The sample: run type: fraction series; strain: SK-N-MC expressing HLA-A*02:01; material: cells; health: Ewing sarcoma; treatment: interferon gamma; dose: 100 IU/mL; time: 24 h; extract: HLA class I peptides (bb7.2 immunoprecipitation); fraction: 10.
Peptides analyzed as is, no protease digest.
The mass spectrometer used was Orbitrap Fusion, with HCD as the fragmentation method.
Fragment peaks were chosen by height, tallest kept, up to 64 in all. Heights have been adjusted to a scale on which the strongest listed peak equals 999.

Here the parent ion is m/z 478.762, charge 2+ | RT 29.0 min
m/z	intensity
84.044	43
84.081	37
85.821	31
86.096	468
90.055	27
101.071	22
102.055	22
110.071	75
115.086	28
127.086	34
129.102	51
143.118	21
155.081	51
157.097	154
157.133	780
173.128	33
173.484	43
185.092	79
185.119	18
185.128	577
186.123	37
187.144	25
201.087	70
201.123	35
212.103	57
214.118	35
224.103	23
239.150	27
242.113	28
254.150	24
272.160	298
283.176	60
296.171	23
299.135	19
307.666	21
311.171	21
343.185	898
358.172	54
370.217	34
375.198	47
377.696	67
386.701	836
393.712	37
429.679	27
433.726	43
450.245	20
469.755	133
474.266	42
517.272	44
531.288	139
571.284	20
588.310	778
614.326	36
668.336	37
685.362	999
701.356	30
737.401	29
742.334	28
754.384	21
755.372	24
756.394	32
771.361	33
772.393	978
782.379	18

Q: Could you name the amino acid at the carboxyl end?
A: A = alanine.

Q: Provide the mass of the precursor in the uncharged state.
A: Result 955.509 Da; calc: (m/z − 1.00728) × 2.

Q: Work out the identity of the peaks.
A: y1+ at 90.06; y3+ at 375.20; y4+ at 474.27; y5+ at 531.29; y6+ at 588.31; y7+ at 685.36; y7++ at 343.19; y8+ at 772.39; y8++ at 386.70; b2+ at 185.13; b3+ at 272.16; y2-H2O+ at 201.09; y3-NH3+ at 358.17; y6-NH3+ at 571.28; y7-NH3+ at 668.34; y8-H2O+ at 754.38; y8-NH3+ at 755.37; y8-H2O++ at 377.70; b3-H2O+ at 254.15; a2+ at 157.13; p-H2O++ at 469.76; int. PG-CO at 127.09; int. GV-CO at 129.10; int. PG at 155.08; int. GV at 157.10; int. IS-CO at 173.13; int. SP at 185.09; int. IS at 201.12; int. PGG at 212.10; int. GGV at 214.12; int. SPG-H2O at 224.10; int. SPG at 242.11; int. SPGG at 299.14; int. PGGV at 311.17; int. GGVR at 370.22; E-H2O immonium at 84.04; L/I immonium at 86.10; E immonium at 102.06

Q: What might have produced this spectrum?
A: AISPGGVREA, probability 99%

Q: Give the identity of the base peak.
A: Identity of m/z 685.362: y7+ - the last 7 residues (PGGVREA), charge 1+.

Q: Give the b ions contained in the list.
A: b2 and b3.

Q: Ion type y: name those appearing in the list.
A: y1, y3, y4, y5, y6, y7 and y8.